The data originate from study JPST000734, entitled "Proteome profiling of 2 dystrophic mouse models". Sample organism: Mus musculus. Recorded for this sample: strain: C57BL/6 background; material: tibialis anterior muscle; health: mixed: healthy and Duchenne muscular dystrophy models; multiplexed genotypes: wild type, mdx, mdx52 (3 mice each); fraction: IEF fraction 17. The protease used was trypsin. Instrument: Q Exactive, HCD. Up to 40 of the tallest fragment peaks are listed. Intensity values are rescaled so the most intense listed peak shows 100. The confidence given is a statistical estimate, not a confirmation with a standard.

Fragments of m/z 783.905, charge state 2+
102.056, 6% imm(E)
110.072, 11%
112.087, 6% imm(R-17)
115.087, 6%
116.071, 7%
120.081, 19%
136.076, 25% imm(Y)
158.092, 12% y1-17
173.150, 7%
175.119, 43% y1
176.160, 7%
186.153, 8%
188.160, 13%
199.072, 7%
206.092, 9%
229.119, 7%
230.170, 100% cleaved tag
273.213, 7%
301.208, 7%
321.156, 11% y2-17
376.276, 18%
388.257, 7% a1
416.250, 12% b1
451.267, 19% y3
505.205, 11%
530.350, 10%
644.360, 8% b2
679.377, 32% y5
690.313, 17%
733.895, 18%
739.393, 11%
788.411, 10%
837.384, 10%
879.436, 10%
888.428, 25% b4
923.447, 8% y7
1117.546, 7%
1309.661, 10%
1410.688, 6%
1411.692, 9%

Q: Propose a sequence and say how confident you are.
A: (+229.16)-WK(+100.02)EDVELYR [probable]

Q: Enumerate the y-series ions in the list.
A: y1, y3, y5 and y7.